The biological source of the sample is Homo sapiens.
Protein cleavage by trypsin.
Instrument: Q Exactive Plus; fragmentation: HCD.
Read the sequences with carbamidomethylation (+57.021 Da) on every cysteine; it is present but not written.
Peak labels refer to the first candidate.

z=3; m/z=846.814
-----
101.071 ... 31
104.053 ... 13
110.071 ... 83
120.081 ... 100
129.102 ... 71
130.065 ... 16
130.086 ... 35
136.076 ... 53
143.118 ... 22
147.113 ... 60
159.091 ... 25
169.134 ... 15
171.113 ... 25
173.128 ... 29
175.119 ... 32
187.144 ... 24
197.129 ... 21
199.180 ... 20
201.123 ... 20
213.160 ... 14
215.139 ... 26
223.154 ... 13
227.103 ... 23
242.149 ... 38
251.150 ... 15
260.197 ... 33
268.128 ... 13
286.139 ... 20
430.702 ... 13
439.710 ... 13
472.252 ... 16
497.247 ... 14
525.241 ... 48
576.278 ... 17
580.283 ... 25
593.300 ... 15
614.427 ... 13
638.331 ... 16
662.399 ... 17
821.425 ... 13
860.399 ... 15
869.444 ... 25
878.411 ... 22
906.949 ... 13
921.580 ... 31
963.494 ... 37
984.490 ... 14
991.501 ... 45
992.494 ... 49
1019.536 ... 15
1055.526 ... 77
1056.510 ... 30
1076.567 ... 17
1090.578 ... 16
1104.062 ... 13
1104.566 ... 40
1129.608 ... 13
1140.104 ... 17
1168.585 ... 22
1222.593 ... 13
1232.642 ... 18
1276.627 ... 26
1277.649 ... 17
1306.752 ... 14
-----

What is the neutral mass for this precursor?
2537.420 Da = 3 × (m/z − 1.00728).

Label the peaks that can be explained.
120.08 is imm(F), 110.07 is imm(H), 129.10 is y1-H2O, 147.11 is y1, 991.50 is b8, 1104.57 is b9, 242.15 is internal-AAV, 963.49 is a8, 130.09 is y1-NH3, 260.20 is y2, 101.07 is imm(Q), 921.58 is y9, 580.28 is b4, 878.41 is b7, 1232.64 is b10, 1140.10 is b21 2+, 1090.58 is b20 2+, 1019.54 is b18 2+, 860.40 is b7-H2O, 439.71 is b7 2+, 430.70 is b7-H2O 2+, 614.43 is y6

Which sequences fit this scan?
RFEFPNSLIQSQAVGHLIAAVLK [very high]